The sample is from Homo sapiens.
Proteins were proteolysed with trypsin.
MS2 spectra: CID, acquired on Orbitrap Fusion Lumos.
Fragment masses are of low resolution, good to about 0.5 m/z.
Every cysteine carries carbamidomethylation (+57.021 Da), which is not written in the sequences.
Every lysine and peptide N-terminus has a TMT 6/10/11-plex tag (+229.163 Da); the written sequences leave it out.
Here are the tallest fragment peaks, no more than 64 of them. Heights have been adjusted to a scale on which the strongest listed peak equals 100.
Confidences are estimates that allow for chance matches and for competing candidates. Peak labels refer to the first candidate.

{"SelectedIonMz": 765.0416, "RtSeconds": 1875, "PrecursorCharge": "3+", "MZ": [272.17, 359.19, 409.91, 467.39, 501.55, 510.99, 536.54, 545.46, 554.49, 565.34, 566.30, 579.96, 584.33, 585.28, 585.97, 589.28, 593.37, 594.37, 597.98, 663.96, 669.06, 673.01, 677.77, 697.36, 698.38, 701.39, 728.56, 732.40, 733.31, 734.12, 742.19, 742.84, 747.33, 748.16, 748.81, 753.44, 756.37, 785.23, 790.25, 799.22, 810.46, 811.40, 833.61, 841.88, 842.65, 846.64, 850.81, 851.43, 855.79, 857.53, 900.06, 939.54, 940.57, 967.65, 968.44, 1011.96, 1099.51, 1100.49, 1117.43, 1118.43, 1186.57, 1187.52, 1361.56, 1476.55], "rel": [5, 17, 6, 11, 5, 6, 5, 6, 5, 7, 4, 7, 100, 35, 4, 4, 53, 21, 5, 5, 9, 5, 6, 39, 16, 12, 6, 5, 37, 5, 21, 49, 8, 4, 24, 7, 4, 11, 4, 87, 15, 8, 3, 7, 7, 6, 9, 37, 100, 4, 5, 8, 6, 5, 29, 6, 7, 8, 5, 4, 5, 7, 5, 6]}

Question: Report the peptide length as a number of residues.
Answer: Residues: 18.

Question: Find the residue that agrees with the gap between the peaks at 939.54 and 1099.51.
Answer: The residue mass of cysteine (C) with carbamidomethylation is 160.03, which matches the gap of 159.97.

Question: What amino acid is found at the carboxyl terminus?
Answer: Arginine, symbol R.

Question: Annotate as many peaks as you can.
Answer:
584.33	y5
855.79	b13++
799.22	b12++
593.37	b3
697.36	y6
733.31	b11-H2O++
585.28	y5 iso1
968.44	y17++
594.37	b3 iso1
742.19	b11++
359.19	b1
698.38	y6 iso1
810.46	y7
467.39	b6++
669.06	b10-H2O++
850.81	y15++
811.40	y7 iso1
939.54	y8
841.88	y15-H2O++
565.34	a3
1099.51	y9
409.91	b5++
677.77	b10++
1186.57	y10
597.98	b9++
272.17	y2

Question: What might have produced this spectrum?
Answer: EPHPQDSSSCEILPSQPR
Certainty: very strong

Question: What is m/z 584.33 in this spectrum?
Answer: Ion: y5. m/z: 584.33. Corresponds to the last 5 residues (PSQPR), charge 1+.

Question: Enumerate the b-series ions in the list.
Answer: b1, b3, b5, b6, b9, b10, b11, b12 and b13.